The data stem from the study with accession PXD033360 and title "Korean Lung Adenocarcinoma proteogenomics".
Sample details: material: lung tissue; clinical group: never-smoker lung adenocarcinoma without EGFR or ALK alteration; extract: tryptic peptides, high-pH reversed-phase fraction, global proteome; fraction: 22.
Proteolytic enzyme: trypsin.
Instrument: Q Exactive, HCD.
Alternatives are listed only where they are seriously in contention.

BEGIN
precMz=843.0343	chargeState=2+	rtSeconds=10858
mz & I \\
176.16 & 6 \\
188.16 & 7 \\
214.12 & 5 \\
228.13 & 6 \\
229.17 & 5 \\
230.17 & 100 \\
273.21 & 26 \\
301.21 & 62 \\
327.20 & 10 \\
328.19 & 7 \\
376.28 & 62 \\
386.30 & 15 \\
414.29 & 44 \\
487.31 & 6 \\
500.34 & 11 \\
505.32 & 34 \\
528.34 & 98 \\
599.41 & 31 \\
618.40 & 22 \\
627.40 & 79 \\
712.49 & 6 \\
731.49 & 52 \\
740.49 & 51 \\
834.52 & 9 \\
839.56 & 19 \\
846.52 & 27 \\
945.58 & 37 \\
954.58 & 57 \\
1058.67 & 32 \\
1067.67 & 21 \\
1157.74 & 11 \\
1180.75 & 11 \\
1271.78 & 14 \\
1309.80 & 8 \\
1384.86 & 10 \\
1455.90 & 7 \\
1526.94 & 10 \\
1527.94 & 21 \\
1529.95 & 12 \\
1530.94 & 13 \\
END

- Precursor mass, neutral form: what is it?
  1684.054 Da, calculated as (m/z − 1.00728) × 2.

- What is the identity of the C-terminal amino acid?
  Lysine (K).

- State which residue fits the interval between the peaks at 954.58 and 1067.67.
  Subtraction gives 113.09, which matches the residue mass of leucine or isoleucine (L/I) (113.08).

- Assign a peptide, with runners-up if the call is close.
  [TMT6plex]-ALNVIVDLLEK[TMT6plex]
Chance of being right: 99%

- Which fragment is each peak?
  internal-NV (214.12), internal-LN (228.13), cleaved tag (230.17), a1+ (273.21), b1+ (301.21), internal-LNV (327.20), internal-IVD (328.19), y1+ (376.28), a2+ (386.30), b2+ (414.29), y2-H2O+ (487.31), a3+ (500.34), y2+ (505.32), b3+ (528.34), a4+ (599.41), y3+ (618.40), b4+ (627.40), a5+ (712.49), y4+ (731.49), b5+ (740.49), p-NH3++ (834.52), b6+ (839.56), y5+ (846.52), y6+ (945.58), b7+ (954.58), y7+ (1058.67), b8+ (1067.67), y8+ (1157.74), b9+ (1180.75), y9+ (1271.78), b10+ (1309.80), y10+ (1384.86)

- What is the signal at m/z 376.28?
  m/z 376.28 is identified as y1+, representing the last residue (K), charge 1+.